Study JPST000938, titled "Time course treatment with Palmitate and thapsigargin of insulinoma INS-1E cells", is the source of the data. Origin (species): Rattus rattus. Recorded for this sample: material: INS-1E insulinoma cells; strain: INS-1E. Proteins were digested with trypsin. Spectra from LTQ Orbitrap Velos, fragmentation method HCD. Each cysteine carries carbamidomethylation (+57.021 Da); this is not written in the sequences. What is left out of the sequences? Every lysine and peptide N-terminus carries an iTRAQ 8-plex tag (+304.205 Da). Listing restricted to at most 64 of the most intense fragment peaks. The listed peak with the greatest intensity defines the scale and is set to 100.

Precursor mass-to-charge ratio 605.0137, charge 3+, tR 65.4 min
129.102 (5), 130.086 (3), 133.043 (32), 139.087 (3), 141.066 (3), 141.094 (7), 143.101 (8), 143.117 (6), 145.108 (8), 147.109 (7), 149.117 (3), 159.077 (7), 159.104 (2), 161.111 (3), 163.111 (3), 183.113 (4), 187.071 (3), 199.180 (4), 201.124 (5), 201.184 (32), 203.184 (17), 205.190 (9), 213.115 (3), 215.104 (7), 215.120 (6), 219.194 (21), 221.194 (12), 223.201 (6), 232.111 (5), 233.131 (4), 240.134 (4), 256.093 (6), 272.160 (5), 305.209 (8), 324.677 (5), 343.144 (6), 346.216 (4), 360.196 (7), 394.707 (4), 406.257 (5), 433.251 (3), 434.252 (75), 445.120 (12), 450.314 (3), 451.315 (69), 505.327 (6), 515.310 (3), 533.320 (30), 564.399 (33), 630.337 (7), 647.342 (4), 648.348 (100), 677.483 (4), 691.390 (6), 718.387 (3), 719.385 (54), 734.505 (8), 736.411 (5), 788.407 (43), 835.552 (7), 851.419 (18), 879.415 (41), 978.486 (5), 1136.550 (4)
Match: EVDACVTGLLK 0.99
Formula: C65[13C]14H137N19[15N]2O24S; Calculated mass: 1812.0276 Da; Intensity explained: 66%; Bond coverage: 10 of 10; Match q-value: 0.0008; From protein: Selenocysteine insertion sequence-binding protein 2 (Secisbp2, Q9QX72); Location: 633-643; Measured neutral mass: 1812.019 Da; Stretches of unproven order: none
Peak identities: 451.315: y1; 564.399: y2; 677.483: y3; 734.505: y4; 835.552: y5; 434.252: b1; 533.320: b2; 648.348: b3; 719.385: b4; 879.415: b5; 978.486: b6; 1136.550: b8; 515.310: b2-H2O; 630.337: b3-H2O; 406.257: a1; 505.327: a2; 691.390: a4; 851.419: a5; 141.066: int TG-H2O; 159.077: int TG; 183.113: int VT-H2O; 187.071: int DA; 201.124: int VT; 215.104: int VD; 272.160: int TGL; 133.043: imm C(cam); 305.209: cleaved tag